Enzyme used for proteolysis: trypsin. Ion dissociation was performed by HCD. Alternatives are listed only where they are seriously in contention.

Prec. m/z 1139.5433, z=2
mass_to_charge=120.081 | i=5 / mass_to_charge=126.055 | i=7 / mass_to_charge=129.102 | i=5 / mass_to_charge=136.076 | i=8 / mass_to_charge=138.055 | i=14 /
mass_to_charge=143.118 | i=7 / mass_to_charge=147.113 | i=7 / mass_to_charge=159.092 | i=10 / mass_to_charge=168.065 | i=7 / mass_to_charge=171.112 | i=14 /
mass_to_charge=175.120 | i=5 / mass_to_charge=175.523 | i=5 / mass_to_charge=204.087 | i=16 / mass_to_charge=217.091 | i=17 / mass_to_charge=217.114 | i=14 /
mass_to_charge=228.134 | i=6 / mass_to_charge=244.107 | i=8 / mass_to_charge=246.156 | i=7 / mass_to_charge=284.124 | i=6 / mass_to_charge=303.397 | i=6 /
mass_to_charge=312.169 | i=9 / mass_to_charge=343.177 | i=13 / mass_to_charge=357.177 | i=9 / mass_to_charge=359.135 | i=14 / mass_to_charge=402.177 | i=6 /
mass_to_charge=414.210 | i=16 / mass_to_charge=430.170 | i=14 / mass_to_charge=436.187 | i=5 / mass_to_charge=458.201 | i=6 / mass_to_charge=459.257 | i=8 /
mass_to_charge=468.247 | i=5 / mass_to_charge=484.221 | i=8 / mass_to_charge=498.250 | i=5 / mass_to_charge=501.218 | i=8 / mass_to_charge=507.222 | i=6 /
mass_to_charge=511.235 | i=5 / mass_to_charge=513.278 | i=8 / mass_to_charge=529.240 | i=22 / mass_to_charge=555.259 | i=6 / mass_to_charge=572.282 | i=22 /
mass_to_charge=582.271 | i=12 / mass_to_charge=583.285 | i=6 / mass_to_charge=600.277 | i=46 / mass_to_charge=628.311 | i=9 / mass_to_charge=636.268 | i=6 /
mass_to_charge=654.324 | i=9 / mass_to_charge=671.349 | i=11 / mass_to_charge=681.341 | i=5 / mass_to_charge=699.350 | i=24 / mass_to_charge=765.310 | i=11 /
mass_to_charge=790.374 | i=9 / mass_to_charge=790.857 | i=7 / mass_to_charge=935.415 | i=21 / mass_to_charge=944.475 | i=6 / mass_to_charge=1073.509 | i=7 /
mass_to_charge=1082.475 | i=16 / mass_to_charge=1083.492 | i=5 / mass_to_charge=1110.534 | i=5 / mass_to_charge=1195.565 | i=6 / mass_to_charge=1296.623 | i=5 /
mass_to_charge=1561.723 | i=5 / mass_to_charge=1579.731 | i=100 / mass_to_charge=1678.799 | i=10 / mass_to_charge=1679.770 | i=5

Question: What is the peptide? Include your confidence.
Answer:
- AVADGWVPGETLFGIEEAC(+57.02)EK, near certain

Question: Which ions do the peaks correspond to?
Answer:
| m/z | ion |
|---|---|
| 147.113 | y1 |
| 436.187 | y3 |
| 507.222 | y4 |
| 636.268 | y5 |
| 765.310 | y6 |
| 935.415 | y8 |
| 1082.475 | y9 |
| 1195.565 | y10 |
| 1296.623 | y11 |
| 1579.731 | y14 |
| 790.374 | y14 2+ |
| 1678.799 | y15 |
| 171.112 | b2 |
| 357.177 | b4 |
| 600.277 | b6 |
| 699.350 | b7 |
| 129.102 | y1-H2O |
| 1561.723 | y14-H2O |
| 582.271 | b6-H2O |
| 681.341 | b7-H2O |
| 143.118 | a2 |
| 572.282 | a6 |
| 671.349 | a7 |
| 244.107 | internal GW |
| 284.124 | internal PGE |
| 343.177 | internal GWV |
| 359.135 | internal DGW |
| 430.170 | internal ADGW |
| 458.201 | internal DGWV |
| 120.081 | imm(F) |
| 159.092 | imm(W) |

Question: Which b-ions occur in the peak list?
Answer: b2, b4, b6 and b7.

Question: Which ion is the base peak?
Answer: The peak at m/z 1579.731 comes from y14, that is, the last 14 residues (PGETLFGIEEACEK), charge 1+.

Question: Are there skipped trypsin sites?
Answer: No missed cleavages.

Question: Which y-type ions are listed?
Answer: y1, y3, y4, y5, y6, y8, y9, y10, y11, y14 and y15.